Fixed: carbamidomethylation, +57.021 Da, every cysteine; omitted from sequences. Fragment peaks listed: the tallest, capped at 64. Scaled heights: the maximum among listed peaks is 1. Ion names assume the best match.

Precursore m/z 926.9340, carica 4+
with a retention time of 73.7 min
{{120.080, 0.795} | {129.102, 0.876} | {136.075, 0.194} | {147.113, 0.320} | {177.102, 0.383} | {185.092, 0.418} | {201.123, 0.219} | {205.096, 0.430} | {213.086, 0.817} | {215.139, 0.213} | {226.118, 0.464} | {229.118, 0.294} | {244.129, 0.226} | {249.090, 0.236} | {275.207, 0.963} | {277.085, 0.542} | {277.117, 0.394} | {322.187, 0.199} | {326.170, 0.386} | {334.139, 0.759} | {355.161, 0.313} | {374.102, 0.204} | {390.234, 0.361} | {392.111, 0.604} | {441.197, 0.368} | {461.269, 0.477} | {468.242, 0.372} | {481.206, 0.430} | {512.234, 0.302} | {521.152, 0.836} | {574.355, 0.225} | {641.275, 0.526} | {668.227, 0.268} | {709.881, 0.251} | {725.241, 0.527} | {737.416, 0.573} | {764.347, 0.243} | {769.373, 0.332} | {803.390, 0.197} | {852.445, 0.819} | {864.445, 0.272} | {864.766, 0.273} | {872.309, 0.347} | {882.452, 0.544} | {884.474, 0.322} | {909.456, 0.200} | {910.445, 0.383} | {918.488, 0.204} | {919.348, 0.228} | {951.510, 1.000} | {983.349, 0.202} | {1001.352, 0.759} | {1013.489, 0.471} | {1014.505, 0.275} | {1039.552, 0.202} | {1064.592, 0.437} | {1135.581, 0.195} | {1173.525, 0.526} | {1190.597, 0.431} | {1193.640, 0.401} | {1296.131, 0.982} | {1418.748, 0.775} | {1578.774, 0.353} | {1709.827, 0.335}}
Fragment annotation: 120.080 -> imm F; 129.102 -> y1-H2O; 136.075 -> imm Y; 147.113 -> y1; 177.102 -> internal-FG-CO; 201.123 -> internal-DI-CO; 205.096 -> internal-FG; 213.086 -> b2-CH4SO; 226.118 -> internal-PQ; 229.118 -> internal-DI; 244.129 -> internal-DK; 249.090 -> a2; 275.207 -> y2; 277.085 -> b2; 277.117 -> internal-EF; 326.170 -> internal-IPD; 334.139 -> internal-EFG; 355.161 -> internal-PQE; 374.102 -> b3-H2O; 390.234 -> y3; 392.111 -> b3; 441.197 -> internal-PDID; 461.269 -> y4; 468.242 -> internal-PQEI; 481.206 -> internal-EFGF; 512.234 -> internal-PDIDA; 521.152 -> b4; 574.355 -> y5; 641.275 -> internal-PDIDAE; 668.227 -> b5; 709.881 -> y12(2+); 725.241 -> b6; 737.416 -> y6; 852.445 -> y7; 872.309 -> b7; 951.510 -> y8; 983.349 -> b8-H2O; 1001.352 -> b8; 1064.592 -> y9; 1193.640 -> y10; 1296.131 -> y22(2+); 1418.748 -> y12; 1578.774 -> y13; 1709.827 -> y14
Candidate peptides:
1. M(+15.99)EDEFGFEIPDIDAEKLMCPQEIVDYIADKK 99%
Molecular formula: C163H250N36O56S3; Calculated monoisotopic mass: 3703.6984 Da; Precursor error: +2.3 ppm; Bonds covered: 21 of 30; Protein match: Acyl carrier protein, mitochondrial (NDUFAB1, O14561); Location: 122-152; Taxon: Homo sapiens; Order not fixed by the main ion series: M1-E2, P10-L17, P20-Q21

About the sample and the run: Biological source: Homo sapiens. Recorded for this sample: clinical group: histologically normal; time: fetal; material: heart; extract: basic reversed-phase peptide fractionation; method: basic reversed-phase fractionation, LTQ Orbitrap Elite; fraction: 13. MS2 fragmentation method: HCD.